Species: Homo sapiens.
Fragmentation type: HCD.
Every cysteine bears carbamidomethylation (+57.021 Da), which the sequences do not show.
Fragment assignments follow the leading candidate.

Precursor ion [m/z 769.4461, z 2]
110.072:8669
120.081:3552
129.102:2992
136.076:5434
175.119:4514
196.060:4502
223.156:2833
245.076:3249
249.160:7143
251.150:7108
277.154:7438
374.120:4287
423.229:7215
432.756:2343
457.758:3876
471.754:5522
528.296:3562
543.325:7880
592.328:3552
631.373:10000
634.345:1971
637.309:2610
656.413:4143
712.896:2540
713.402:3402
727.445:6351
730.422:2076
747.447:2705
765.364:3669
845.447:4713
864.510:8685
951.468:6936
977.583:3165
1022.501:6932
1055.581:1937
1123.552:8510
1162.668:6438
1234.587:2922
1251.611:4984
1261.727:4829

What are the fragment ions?
y1 = 175.119 | y5 = 543.325 | y6 = 656.413 | y7 = 727.445 | y8 = 864.510 | y8(2+) = 432.756 | y9 = 977.583 | y12 = 1162.668 | y13 = 1261.727 | y13(2+) = 631.373 | y14(2+) = 712.896 | b2 = 277.154 | a2 = 249.160 | int(LH-CO) = 223.156 | int(LH) = 251.150 | immonium H = 110.072 | immonium Y = 136.076 | y14(2+) iso1 = 713.402

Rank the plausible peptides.
LYVGGALHALPTGLR
Certainty: 99%
Other possibilities: none found

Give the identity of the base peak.
Assignment for m/z 631.373: y13(2+), i.e. the last 13 residues (VGGALHALPTGLR), charge 2+.